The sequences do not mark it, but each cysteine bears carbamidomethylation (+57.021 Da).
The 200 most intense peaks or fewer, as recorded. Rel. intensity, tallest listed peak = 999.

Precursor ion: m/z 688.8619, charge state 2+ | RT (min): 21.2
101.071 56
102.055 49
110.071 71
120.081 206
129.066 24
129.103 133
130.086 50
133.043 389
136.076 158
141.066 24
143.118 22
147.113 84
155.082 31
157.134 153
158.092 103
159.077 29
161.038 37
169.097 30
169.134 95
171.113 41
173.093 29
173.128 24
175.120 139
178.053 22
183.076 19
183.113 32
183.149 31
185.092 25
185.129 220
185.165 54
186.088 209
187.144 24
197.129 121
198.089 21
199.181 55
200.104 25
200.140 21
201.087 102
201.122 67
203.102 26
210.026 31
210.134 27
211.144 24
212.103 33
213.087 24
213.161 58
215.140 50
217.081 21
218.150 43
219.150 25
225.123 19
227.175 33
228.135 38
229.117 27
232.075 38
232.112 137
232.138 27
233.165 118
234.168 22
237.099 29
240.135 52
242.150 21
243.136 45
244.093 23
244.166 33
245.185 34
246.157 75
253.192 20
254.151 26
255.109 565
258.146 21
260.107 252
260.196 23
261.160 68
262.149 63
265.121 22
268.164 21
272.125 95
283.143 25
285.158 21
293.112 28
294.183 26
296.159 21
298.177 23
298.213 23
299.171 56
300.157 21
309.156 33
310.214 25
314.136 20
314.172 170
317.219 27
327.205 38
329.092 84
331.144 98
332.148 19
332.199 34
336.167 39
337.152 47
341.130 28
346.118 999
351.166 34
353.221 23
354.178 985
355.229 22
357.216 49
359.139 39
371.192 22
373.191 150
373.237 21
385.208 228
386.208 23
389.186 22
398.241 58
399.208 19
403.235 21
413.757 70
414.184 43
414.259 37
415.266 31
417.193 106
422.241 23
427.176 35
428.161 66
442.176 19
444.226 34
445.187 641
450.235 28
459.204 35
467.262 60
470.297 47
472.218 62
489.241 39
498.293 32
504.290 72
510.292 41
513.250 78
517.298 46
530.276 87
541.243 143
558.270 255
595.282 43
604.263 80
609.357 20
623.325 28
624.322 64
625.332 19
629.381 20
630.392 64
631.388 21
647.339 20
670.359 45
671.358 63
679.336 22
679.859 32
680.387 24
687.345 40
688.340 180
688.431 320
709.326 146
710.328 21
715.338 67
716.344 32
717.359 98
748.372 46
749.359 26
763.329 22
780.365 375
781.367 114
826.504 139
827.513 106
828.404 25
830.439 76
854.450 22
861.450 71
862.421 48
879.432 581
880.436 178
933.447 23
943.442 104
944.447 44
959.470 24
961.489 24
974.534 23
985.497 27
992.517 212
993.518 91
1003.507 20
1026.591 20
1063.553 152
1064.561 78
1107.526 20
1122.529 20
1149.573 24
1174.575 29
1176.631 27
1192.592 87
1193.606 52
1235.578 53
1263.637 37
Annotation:
  175.120 y1 +R
  262.149 y2 +S
  595.282 y5 +FGE
  709.326 y6 +N
  780.365 y7 +A
  879.432 y8 +V
  992.517 y9 +I
  1063.553 y10 +A
  1192.592 y11 +E
  1263.637 y12 +A
  185.129 b2 +LA
  314.172 b3 +E
  385.208 b4 +A
  498.293 b5 +I
  158.092 y1-NH3
  296.159 b3-H2O
  157.134 a2
  357.216 a4
  470.297 a5
  679.859 p-H2O++
  272.125 int. AEA
  285.158 int. VAN
  398.241 int. IVAN
  102.055 imm. E
  120.081 imm. F
  386.208 b4 iso1
  710.328 y6 iso1
  781.367 y7 iso1
  880.436 y8 iso1
  993.518 y9 iso1
  1064.561 y10 iso1
Proposed peptides:
1. LAEAIVANFGESR - firm, 99%
Modifications: none
Formula: C60H97N17O20
Precursor mass error: -0.2 ppm
Explained intensity: 25%
Backbone bonds with an ion: 10 of 12
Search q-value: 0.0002
Organism: Vibrio cholerae
Observed mass: 1375.709 Da

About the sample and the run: The sample was taken from Vibrio cholerae O1 biovar El Tor str. N16961. Membrane fractions of Vibrio cholerae wild type, a glpG deletion mutant and an rssP insertion mutant were compared by label-free proteomics. The aim was to find proteins that need the rhomboid proteases GlpG or RssP for membrane localization. Experimental condition: strain: N16961; material: membrane fraction; fraction: gel band 10. Cleavage enzyme: trypsin. The data come from Orbitrap Fusion Lumos.